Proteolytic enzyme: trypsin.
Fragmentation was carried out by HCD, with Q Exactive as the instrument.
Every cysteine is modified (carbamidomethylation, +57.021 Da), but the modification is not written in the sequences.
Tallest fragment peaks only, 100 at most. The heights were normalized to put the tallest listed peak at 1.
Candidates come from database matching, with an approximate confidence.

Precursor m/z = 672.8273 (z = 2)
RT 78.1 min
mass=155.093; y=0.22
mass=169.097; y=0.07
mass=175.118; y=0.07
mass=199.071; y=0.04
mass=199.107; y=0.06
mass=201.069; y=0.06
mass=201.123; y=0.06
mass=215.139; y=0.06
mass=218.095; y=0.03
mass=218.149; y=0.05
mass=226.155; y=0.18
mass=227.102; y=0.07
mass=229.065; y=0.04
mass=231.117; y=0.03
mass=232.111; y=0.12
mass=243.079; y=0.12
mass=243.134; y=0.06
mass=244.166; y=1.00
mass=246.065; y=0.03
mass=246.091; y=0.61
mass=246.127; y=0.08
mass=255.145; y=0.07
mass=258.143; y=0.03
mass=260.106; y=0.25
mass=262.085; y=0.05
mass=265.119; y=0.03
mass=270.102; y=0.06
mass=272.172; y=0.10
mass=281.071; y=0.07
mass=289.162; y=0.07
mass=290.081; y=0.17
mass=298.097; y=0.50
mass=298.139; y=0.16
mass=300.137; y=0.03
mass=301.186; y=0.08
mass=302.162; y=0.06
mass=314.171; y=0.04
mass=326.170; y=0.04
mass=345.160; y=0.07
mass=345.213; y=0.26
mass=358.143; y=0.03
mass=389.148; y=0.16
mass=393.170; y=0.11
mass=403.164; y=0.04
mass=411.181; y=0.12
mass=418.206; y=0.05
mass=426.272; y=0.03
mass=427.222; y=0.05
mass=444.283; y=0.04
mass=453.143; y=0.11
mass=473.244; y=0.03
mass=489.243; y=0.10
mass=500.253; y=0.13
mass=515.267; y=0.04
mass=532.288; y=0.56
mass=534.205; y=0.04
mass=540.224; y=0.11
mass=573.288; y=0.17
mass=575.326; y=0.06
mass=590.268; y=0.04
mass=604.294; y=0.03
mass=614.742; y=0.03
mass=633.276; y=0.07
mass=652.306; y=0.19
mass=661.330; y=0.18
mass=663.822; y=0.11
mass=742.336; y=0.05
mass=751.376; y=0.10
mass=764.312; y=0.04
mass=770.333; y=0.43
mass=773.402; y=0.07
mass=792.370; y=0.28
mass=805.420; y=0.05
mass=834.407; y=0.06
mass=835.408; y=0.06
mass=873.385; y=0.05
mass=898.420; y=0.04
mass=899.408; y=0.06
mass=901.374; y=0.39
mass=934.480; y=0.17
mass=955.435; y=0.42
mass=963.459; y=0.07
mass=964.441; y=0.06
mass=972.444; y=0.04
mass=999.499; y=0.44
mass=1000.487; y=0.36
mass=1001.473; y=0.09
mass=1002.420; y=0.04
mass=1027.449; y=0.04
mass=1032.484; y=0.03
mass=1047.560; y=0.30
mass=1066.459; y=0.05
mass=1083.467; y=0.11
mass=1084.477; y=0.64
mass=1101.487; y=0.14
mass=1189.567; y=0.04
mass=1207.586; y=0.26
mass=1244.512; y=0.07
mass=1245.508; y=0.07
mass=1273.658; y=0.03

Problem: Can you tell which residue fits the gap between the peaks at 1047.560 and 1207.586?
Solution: Spacing 160.026 -> cysteine (C) with carbamidomethylation, residue mass 160.031.

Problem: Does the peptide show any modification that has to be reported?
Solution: No modification to report.

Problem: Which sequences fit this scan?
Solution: HCIEMVMVTPK (0.99)

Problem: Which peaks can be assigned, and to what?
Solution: 244.166: y2, 345.213: y3, 444.283: y4, 575.326: y5, 934.480: y8, 1047.560: y9, 1207.586: y10, 604.294: y10++, 298.097: b2, 411.181: b3, 540.224: b4, 770.333: b6, 901.374: b7, 1101.487: b9, 226.155: y2-H2O, 426.272: y4-H2O, 1189.567: y10-H2O, 393.170: b3-H2O, 1083.467: b9-H2O, 270.102: a2, 742.336: a6, 873.385: a7, 663.822: p-H2O++, 403.164: int CIE, 473.244: int IEMV, 534.205: int CIEM
Further peaks fit a co-eluting peptide: VCEYMEPYPR [z=2] - 175.118: y1, 260.106: b2, 272.172: y2, 389.148: b3, 532.288: y4, 661.330: y5, 792.370: y6, 955.435: y7, 1084.477: y8, 1244.512: y9